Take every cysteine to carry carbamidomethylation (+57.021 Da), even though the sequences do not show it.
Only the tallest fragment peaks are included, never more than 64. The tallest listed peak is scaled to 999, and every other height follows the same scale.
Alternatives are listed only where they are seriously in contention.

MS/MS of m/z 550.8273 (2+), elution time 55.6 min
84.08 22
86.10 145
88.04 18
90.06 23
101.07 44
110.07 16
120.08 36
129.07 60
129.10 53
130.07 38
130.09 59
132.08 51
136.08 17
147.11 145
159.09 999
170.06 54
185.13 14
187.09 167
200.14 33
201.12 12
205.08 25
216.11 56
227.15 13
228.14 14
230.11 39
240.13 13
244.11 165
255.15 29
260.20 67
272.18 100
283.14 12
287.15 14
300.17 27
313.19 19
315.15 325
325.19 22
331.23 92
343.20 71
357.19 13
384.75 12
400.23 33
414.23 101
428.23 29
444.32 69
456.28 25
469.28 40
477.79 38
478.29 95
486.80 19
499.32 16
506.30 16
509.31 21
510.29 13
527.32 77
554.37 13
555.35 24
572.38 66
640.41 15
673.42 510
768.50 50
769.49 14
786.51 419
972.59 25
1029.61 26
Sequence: AGWLTQLAIK - 99%
Modifications: none | Monoisotopic mass: 1099.6390 Da | Precursor error: +1.0 ppm | Bond coverage: 9 of 9 | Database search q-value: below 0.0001 | Protein: Phosphatidylserine decarboxylase proenzyme (psd, Q7MYS6) | Residues whose order the peaks leave open: none
Assignments:
84.08 22 Imm-K-NH3
86.10 145 Imm-L/I
88.04 18 unassigned
90.06 23 unassigned
101.07 44 a2
110.07 16 unassigned
120.08 36 unassigned
129.07 60 b2
129.10 53 y1-H2O
130.07 38 unassigned
130.09 59 y1-NH3
132.08 51 unassigned
136.08 17 unassigned
147.11 145 y1
159.09 999 Imm-W
170.06 54 unassigned
185.13 14 internal LA
187.09 167 unassigned
200.14 33 unassigned
201.12 12 unassigned
205.08 25 unassigned
216.11 56 internal GW-CO
227.15 13 unassigned
228.14 14 unassigned
230.11 39 internal TQ
240.13 13 unassigned
244.11 165 internal GW
255.15 29 unassigned
260.20 67 y2
272.18 100 internal WL-CO
283.14 12 unassigned
287.15 14 a3
300.17 27 internal WL
313.19 19 internal QLA
315.15 325 b3
325.19 22 internal LTQ-H2O
331.23 92 y3
343.20 71 internal LTQ
357.19 13 internal GWL
384.75 12 y7-H2O^2+
400.23 33 a4
414.23 101 internal TQLA
428.23 29 b4
444.32 69 y4
456.28 25 internal LTQL
469.28 40 unassigned
477.79 38 y8-H2O^2+
478.29 95 y8-NH3^2+
486.80 19 y8^2+
499.32 16 unassigned
506.30 16 y9-H2O^2+
509.31 21 unassigned
510.29 13 unassigned
527.32 77 unassigned
554.37 13 unassigned
555.35 24 y5-NH3
572.38 66 y5
640.41 15 unassigned
673.42 510 y6
768.50 50 y7-H2O
769.49 14 y7-NH3
786.51 419 y7
972.59 25 y8
1029.61 26 y9

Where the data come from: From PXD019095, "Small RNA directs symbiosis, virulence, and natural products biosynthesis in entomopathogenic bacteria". Derived from Photorhabdus laumondii. Proteins were digested with trypsin. Instrument of acquisition: Q Exactive.